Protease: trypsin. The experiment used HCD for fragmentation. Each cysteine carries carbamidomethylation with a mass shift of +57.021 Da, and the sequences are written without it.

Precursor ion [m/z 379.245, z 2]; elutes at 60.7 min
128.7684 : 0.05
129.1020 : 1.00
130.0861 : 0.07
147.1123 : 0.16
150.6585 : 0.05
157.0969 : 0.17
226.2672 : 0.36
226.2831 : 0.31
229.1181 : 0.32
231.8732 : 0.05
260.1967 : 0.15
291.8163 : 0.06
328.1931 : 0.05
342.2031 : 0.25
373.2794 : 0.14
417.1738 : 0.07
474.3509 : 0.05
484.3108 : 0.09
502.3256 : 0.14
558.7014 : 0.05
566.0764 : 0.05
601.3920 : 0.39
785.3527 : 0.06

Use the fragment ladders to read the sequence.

For the precursor at m/z 379.245 in charge state 2+, the neutral mass is 756.475 Da.

We read the y series from the C-terminus, starting from water plus a proton (19.018):
y1 147.1123: +128.0945 = K
y2 260.1967: +113.0844 = L/I
y3 373.2794: +113.0827 = L/I
y4 502.3256: +129.0462 = E
y5 601.3920: +99.0664 = V
Last y ion to MH+: 156.09 = a gap, perhaps R, or G + V

Result: [156.09 Da]VELLK, incomplete where a mass is shown. I and L are not distinguished.

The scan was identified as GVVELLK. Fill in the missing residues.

156.09: GV, 156.090 by calculation
Its calculated mass is 756.475 Da, and the precursor gives 756.475.

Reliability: 99%
Interpreted peaks:
mz,ion
147.11,y1
260.20,y2
373.28,y3
502.33,y4
601.39,y5
157.10,b2
130.09,y1-17
484.31,y4-18
129.10,a2
229.12,internal VE
342.20,internal VEL